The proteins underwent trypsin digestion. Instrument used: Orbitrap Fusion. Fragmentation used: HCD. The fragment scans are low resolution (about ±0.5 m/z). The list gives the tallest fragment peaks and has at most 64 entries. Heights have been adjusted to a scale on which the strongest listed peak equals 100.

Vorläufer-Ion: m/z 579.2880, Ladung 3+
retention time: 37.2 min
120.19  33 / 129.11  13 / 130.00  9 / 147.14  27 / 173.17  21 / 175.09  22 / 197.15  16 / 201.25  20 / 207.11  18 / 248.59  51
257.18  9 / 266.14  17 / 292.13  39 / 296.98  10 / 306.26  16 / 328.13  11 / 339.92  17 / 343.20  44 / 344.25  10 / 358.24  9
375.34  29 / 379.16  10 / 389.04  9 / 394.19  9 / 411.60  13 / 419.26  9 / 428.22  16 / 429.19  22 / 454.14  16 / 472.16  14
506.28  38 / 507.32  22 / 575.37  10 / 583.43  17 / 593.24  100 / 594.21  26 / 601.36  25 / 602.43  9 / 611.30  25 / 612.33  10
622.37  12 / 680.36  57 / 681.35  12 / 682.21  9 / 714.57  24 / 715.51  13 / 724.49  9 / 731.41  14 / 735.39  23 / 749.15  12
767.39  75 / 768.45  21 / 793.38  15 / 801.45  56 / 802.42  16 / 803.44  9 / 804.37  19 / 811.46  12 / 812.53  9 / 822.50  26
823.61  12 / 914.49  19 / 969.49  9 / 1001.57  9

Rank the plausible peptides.
LGAHQLDSFSSSMTVR
ID confidence: 0.99

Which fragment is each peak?
F immonium (120.19) | y1 (175.09) | y2-NH3 (257.18) | y3-NH3 (358.24) | y3 (375.34) | b4 (379.16) | y4 (506.28) | y5 (593.24) | y5 isotope (594.21) | y6 (680.36) | b7 (735.39) | y7 (767.39) | y7 isotope (768.45) | b8 (822.50) | b8 isotope (823.61) | y8 (914.49) | b9 (969.49) | y9 (1001.57)